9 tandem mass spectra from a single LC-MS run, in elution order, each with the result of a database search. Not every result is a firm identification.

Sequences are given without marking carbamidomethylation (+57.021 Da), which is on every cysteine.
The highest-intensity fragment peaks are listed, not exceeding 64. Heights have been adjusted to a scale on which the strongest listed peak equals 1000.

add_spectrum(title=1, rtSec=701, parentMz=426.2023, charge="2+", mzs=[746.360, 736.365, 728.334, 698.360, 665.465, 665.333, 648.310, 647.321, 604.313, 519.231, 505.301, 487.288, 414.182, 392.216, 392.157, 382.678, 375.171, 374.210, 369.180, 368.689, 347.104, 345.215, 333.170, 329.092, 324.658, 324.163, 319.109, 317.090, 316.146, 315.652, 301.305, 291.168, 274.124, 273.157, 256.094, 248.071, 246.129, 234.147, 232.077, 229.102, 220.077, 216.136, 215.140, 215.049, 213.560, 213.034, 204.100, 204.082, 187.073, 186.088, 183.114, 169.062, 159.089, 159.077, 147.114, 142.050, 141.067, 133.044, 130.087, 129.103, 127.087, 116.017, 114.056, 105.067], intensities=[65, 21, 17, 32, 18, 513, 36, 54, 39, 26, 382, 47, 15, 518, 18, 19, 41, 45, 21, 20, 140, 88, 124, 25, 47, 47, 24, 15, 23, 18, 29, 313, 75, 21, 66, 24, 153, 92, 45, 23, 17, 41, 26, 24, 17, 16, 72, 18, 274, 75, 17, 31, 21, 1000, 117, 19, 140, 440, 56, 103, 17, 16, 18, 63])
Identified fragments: 147.114 [y1], 234.147 [y2], 291.168 [y3], 392.216 [y4], 505.301 [y5], 665.333 [y6], 333.170 [y6++], 736.365 [y7], 368.689 [y7++], 187.073 [b2], 347.104 [b3], 129.103 [y1-H2O], 130.087 [y1-NH3], 216.136 [y2-H2O], 273.157 [y3-H2O], 374.210 [y4-H2O], 487.288 [y5-H2O], 647.321 [y6-H2O], 648.310 [y6-NH3], 324.163 [y6-H2O++], 324.658 [y6-NH3++], 169.062 [b2-H2O], 329.092 [b3-H2O], 159.077 [a2], 319.109 [a3], 204.082 [int AC-CO], 215.140 [int LT], 232.077 [int AC], 246.129 [int CL-CO], 274.124 [int CL], 375.171 [int CLT], 133.044 [immonium C(cam)]
Top candidate: DACLTGSK
Certainty: high, 99%
Molecular formula: C33H58N10O14S
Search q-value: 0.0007
Order taken from the database: none

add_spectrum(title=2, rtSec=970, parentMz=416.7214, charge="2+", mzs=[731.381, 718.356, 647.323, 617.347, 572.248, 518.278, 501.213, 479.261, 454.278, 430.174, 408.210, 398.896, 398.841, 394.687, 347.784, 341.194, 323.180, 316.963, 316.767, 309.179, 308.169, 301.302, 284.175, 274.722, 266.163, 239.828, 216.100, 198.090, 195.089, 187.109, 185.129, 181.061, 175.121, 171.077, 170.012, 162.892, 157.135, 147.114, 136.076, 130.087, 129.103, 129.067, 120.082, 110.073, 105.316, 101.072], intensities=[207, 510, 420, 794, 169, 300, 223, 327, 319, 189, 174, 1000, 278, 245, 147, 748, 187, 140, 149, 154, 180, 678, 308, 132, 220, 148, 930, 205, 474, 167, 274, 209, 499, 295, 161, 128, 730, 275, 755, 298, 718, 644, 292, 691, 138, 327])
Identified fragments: 147.114 [y1], 284.175 [y2], 341.194 [y3], 454.278 [y4], 617.347 [y5], 309.179 [y5++], 731.381 [y6], 216.100 [b2], 129.103 [y1-H2O], 130.087 [y1-NH3], 266.163 [y2-H2O], 323.180 [y3-H2O], 198.090 [b2-H2O], 408.210 [prec-NH3++], 308.169 [int IGH], 110.073 [immonium H], 136.076 [immonium Y]
Top candidate: TNYIGHK
Certainty: high, 98%
Molecular formula: C37H57N11O11
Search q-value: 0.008
Order taken from the database: none

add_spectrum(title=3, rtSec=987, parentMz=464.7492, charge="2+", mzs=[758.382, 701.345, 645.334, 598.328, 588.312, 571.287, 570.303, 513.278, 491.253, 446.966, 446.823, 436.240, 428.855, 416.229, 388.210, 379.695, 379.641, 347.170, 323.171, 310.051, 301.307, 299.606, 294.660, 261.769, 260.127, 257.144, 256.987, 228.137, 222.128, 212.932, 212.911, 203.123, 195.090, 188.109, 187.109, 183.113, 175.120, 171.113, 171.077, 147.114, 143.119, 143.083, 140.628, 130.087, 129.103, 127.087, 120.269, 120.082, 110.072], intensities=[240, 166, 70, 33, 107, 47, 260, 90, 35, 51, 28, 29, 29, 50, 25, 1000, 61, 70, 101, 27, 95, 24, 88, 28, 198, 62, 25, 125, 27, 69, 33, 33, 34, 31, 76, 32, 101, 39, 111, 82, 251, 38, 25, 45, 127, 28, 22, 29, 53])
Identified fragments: nothing assigned
Top candidate: no reliable match
Part of the spectrum fits: AGVMGPPGSR/2 at m/z 464.74, with 175.120 [y1], 228.137 [b3], 416.229 [y4], 513.278 [y5], 570.303 [y6], 701.345 [y7]

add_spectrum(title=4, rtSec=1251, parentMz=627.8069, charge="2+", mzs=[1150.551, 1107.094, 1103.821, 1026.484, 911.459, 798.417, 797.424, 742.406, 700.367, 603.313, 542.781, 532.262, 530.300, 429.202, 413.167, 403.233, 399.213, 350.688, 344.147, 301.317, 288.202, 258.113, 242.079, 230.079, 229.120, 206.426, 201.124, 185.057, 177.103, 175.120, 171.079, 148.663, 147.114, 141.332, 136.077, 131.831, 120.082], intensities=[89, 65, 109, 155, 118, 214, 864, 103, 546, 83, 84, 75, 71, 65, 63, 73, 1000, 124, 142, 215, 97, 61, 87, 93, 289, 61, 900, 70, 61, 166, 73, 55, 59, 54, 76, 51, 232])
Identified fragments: 175.120 [y1], 403.233 [y3], 603.313 [y5], 700.367 [y6], 350.688 [y6++], 797.424 [y7], 399.213 [y7++], 911.459 [y8], 1026.484 [y9], 229.120 [b2], 344.147 [b3], 201.124 [a2], 230.079 [int DN], 429.202 [int AEVE], 798.417 [y7 13C]
Top candidate: DIDNPPAEVER
Certainty: high, 99%
Molecular formula: C52H83N15O21
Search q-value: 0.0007
Order taken from the database: D1-I2, A7-E8, V9-E10

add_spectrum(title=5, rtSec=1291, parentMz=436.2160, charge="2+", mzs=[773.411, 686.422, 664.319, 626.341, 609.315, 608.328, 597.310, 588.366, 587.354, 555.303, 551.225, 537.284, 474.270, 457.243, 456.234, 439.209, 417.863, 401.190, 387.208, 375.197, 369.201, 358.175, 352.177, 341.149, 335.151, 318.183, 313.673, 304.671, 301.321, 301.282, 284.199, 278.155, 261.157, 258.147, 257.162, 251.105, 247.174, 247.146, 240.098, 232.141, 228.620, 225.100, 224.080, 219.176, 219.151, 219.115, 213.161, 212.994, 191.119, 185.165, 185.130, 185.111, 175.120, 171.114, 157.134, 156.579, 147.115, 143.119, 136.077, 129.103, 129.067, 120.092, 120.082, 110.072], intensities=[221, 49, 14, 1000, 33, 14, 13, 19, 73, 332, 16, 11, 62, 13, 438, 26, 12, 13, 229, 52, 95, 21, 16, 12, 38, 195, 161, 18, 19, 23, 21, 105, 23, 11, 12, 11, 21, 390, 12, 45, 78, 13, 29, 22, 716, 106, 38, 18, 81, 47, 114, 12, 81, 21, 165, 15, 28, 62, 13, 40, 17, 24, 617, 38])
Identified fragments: nothing assigned
Top candidate: no confident match

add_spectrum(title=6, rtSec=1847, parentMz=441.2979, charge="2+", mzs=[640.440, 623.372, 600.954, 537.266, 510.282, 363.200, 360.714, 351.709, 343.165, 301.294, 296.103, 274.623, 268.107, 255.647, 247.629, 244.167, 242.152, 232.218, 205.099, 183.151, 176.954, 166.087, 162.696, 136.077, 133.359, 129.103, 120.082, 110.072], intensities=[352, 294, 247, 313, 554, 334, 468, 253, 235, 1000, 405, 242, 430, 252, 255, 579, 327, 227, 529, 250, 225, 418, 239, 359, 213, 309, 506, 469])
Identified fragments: 640.440 [y6], 242.152 [b2], 129.103 [y1-H2O]
Top candidate: QLPILAVK
Certainty: low, 60%

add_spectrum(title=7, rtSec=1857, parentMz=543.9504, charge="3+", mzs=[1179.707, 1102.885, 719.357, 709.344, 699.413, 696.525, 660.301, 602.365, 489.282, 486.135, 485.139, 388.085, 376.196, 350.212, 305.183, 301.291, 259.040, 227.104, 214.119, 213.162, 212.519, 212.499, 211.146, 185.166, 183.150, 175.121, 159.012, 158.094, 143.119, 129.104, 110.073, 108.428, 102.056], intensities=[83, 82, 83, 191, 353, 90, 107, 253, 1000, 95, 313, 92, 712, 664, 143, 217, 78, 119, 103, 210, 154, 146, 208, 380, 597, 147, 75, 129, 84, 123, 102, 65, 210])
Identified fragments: nothing assigned
Top candidate: no confident match

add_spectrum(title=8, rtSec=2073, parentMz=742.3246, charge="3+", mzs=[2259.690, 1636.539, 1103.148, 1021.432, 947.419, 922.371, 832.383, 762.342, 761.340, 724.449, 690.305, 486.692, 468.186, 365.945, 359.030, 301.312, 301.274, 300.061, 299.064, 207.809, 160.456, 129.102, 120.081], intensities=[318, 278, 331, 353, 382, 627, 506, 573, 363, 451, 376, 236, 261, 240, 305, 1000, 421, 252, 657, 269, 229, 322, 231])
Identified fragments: 762.342 [y6], 922.371 [y7], 1021.432 [y8], 690.305 [b6], 761.340 [b7], 832.383 [b8], 947.419 [b9], 129.102 [y1-H2O]
Top candidate: RESESTAADQEVCEEGWNK
Certainty: fairly high, 90%
Molecular formula: C89H137N27O38S
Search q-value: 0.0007
Order taken from the database: R1-T6, Q10-E11, E14-K19

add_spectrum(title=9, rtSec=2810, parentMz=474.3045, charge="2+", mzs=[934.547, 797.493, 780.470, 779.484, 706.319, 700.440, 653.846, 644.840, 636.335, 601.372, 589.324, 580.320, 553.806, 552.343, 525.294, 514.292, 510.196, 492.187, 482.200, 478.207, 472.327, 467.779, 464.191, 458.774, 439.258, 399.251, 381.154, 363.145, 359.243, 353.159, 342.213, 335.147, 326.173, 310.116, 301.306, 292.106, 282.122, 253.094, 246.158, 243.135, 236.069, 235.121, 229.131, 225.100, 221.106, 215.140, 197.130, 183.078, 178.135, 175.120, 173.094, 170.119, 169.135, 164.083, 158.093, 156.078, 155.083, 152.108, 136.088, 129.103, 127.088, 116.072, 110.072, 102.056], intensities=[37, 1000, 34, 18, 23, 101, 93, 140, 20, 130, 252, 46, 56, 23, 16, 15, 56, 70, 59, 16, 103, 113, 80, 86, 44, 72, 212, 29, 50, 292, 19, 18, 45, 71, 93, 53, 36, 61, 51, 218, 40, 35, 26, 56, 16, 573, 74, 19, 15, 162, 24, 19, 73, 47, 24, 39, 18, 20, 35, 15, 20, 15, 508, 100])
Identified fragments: nothing assigned
Top candidate: no confident match
Part of the spectrum fits: LEAGDHPVELLAR/3 at m/z 473.93, with 175.120 [y1], 243.135 [b2], 246.158 [y2], 359.243 [y3], 472.327 [y4], 601.372 [y5], 700.440 [y6], 797.493 [y7], 934.547 [y8]

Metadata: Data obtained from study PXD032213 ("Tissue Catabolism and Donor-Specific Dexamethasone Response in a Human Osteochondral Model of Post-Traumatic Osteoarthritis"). Source organism: Homo sapiens. Recorded for this sample: material: explant culture medium; clinical group: normal (Collins grade 0-1); treatment: no treatment; time: pooled medium days 3-21; medium: low-glucose phenol red-free DMEM. Proteins were cut into peptides with trypsin. The fragmentation method was HCD, and the measurements were made on Q Exactive HF-X.